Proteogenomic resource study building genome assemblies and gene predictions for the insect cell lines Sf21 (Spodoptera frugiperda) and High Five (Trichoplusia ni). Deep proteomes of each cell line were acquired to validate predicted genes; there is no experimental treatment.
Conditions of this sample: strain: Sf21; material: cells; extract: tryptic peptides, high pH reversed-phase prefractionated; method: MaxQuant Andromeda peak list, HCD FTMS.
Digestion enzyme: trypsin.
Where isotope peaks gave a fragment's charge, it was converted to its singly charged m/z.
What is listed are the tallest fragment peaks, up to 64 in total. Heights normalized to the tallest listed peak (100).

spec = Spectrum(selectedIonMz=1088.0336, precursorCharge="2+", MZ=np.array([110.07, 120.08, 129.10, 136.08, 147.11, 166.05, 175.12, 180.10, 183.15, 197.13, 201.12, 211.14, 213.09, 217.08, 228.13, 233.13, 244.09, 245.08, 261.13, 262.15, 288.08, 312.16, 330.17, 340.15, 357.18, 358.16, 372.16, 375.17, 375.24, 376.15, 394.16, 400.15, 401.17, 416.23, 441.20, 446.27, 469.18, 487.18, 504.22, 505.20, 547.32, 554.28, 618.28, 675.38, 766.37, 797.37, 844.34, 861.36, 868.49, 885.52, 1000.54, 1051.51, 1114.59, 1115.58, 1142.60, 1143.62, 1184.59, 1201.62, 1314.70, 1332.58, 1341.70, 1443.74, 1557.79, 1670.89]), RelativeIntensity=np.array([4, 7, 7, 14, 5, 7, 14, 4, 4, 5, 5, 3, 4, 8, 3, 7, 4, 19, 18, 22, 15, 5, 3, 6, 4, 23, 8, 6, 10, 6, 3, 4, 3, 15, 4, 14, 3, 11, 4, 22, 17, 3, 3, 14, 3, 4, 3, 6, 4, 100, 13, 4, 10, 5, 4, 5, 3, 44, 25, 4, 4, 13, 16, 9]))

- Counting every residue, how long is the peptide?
  It contains 19 residues.

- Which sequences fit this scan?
  DEIM[Oxidation]LNELSNDPIQTAISR
ID confidence: 0.99

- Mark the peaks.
  885.52 = y8 | 1201.62 = y11 | 1314.70 = y12 | 358.16 = b3 | 262.15 = y2 | 505.20 = b4 | 245.08 = b2 | 261.13 = internal IM[Oxidation] | 547.32 = y5 | 1557.79 = y14 | 175.12 = y1 | 675.38 = y6 | 446.27 = y4 | 1000.54 = y9 | 1443.74 = y13 | 487.18 = b4-H2O | 375.24 = y3 | 1114.59 = y10 | 217.08 = a2 | 233.13 = internal IM[Oxidation]-CO | 861.36 = b7 | 340.15 = b3-H2O | 375.17 = internal M[Oxidation]LN | 201.12 = internal LS | 357.18 = internal LNE | 504.22 = internal M[Oxidation]LNE | 797.37 = b7-CH4SO | 868.49 = y8-NH3 | 244.09 = internal NE | 213.09 = internal DP | 441.20 = b4-CH4SO | 183.15 = internal PI-CO | 844.34 = b7-NH3 | 211.14 = internal PI | 618.28 = b5 | 554.28 = b5-CH4SO | 1184.59 = y11-NH3 | 228.13 = internal LN | 330.17 = a3